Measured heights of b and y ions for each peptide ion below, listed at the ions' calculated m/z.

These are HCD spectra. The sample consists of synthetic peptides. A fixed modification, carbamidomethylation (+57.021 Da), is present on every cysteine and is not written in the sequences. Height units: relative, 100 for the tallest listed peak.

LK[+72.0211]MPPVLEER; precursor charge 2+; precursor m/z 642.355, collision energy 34
175.119 10 y1
304.162 7 y2
314.207 52 b2
371.708 5 y6++
420.235 26 y7++
433.204 1 y3
445.248 8 b3
485.755 1 y8++
546.288 4 y4
645.357 2 y5
742.409 22 y6
839.462 100 y7
970.503 65 y8
1170.619 2 y9

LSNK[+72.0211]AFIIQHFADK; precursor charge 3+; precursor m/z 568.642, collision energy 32
147.113 51 y1
201.123 89 b2
258.145 3 b4++
309.156 4 y5++
315.166 17 b3
373.185 10 y6++
429.727 1 y7++
480.245 14 y4
486.269 7 y8++
544.311 100 b9++
559.803 35 y9++
612.840 1 b10++
617.304 28 y5
695.380 5 y11++
745.363 23 y6
752.401 3 y12++
779.407 18 b13++
795.917 4 y13++
846.472 2 b7
858.447 30 y7
971.531 11 y8
1118.599 30 y9
1189.636 14 y10
1389.753 1 y11

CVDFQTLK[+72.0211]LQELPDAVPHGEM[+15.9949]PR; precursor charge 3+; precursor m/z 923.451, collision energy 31
175.119 20 y1
260.106 1 b2
272.172 32 y2
371.669 2 y6++
419.207 6 y3
420.195 22 y7++
469.729 2 y8++
505.248 2 y9++
548.250 1 y4
605.271 16 y5
611.288 19 y11++
650.260 1 b5
667.830 1 y12++
732.351 4 y13++
742.330 4 y6
796.380 4 y14++
839.383 100 y7
852.922 1 y15++
915.951 2 b15++
938.451 8 y8
952.980 5 y16++
1009.488 8 y9
1014.011 3 b17++
1060.046 1 y18++
1124.076 1 y19++
1124.515 2 y10
1175.573 4 b20++
1221.568 56 y11
1249.091 4 b21++
1255.123 3 y21++
1305.651 1 b10
1334.652 2 y12
1463.695 7 y13
1591.753 4 y14

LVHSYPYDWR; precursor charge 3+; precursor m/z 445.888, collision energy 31
175.119 17 y1
181.103 1 y2++
213.160 1 b2
238.616 1 y3++
300.661 1 b5++
349.187 9 b6++
350.219 12 b3
361.198 100 y2
368.674 17 y5++
437.251 9 b4
450.206 1 y6++
476.225 49 y3
488.232 7 b8++
562.251 3 y8++
600.314 19 b5
639.289 26 y4
697.367 2 b6
736.341 10 y5
860.430 1 b7
899.405 1 y6
986.437 4 y7

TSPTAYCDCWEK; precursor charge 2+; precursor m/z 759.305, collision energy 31
147.113 44 y1
189.087 29 b2
276.155 13 y2
286.140 8 b3
449.165 6 y6++
458.225 9 b5
462.235 24 y3
566.215 4 y8++
616.739 6 y9++
621.288 9 b6
622.265 43 y4
665.266 100 y10++
708.782 3 y11++
737.292 14 y5
896.345 2 b8
897.323 55 y6
1060.386 88 y7
1131.423 81 y8
1232.471 49 y9
1242.455 5 b10
1329.524 27 y10
1416.556 2 y11

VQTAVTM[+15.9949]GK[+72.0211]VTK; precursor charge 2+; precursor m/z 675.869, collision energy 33
147.113 11 y1
228.134 90 b2
248.160 20 y2
329.182 25 b3
347.229 13 y3
400.219 11 b4
426.728 7 y7++
476.263 5 y8++
499.287 2 b5
547.345 6 y4
604.366 34 y5
751.402 24 y6
852.450 81 y7
951.518 46 y8
1022.555 42 y9
1123.603 100 y10
1251.661 1 y11

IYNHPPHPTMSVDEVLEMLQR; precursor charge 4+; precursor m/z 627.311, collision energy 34
175.119 30 y1
274.155 1 y4++
277.155 5 b2
303.178 23 y2
391.198 6 b3
395.218 3 y6++
416.262 33 y3
430.214 1 b7++
497.235 3 b13+++
528.257 17 b4
529.264 11 b9++
547.302 71 y4
594.785 6 b10++
625.309 4 b5
638.301 15 b11++
660.329 1 y17+++
676.345 100 y5
687.835 7 b12++
745.348 54 b13++
789.429 64 y6
809.870 79 b14++
859.404 40 b15++
859.421 40 b7
888.497 4 y7
915.946 2 b16++
1057.521 2 b9
1188.562 3 b10
1275.594 2 b11
1374.662 1 b12
1618.732 3 b14

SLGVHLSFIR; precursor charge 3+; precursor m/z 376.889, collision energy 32
175.119 17 y1
201.123 16 b2
218.139 1 y3++
247.640 1 b5++
258.145 1 b3
288.203 4 y2
304.182 1 b6++
347.698 1 b7++
386.727 100 y6++
435.271 10 y3
436.261 9 y7++
464.772 78 y8++
494.272 4 b5
521.314 13 y9++
522.303 70 y4
607.356 1 b6
635.388 64 y5
772.446 19 y6
871.515 1 y7
928.536 1 y8

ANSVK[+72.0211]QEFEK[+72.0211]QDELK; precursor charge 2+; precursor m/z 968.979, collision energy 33
147.113 43 y1
186.087 59 b2
260.197 39 y2
273.119 81 b3
504.266 42 y4
572.304 23 b5
632.325 45 y5
832.441 73 y6
961.484 50 y7
1108.552 100 y8
1237.595 92 y9
1365.653 65 y10
1565.769 66 y11

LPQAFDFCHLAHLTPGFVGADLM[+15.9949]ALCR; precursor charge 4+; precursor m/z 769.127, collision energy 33
175.119 100 y1
211.144 62 b2
339.203 65 b3
410.240 63 b4
557.308 23 b5
672.335 25 b6
1022.476 51 y9
1055.022 43 b19++

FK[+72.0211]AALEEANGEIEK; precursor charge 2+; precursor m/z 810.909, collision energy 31
147.113 18 y1
276.155 6 y2
348.192 100 b2
389.239 17 y3
419.229 74 b3
445.217 1 y8++
490.266 34 b4
509.738 1 y9++
552.272 5 b10++
575.304 22 y5
603.350 4 b5
689.346 17 y6
732.393 2 b6
737.375 1 y13++
760.384 14 y7
861.435 1 b7
889.426 26 y8
932.472 1 b8
1018.469 56 y9
1103.537 5 b10
1131.553 29 y10
1202.590 38 y11
1232.579 1 b11
1273.627 81 y12

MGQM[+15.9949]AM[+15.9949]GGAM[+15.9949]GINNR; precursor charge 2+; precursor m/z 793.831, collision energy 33
317.128 47 b3
403.205 71 y3
720.346 49 y6
848.404 47 y8
905.426 100 y9
1052.461 44 y10

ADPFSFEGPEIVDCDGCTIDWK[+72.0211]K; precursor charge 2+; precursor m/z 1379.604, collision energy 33
147.113 26 y1
284.124 69 b3
347.229 100 y2
518.225 38 b5
533.308 86 y3
648.335 94 y4
665.293 50 b6
761.419 26 y5
794.336 45 b7
851.357 34 b8
1469.604 35 y11

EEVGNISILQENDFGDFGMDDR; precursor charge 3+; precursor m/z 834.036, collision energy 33
175.119 40 y1
259.092 27 b2
290.146 64 y2
358.161 5 b3
405.173 12 y3
415.182 3 b4
529.225 7 b5
536.213 8 y4
593.235 59 y5
642.309 12 b6
729.341 9 b7
740.303 83 y6
842.425 8 b8
855.330 22 y7
912.352 100 y8
955.509 3 b9
1059.420 54 y9
1174.447 24 y10
1288.490 29 y11
1417.532 27 y12
1545.591 3 y13
1658.675 4 y14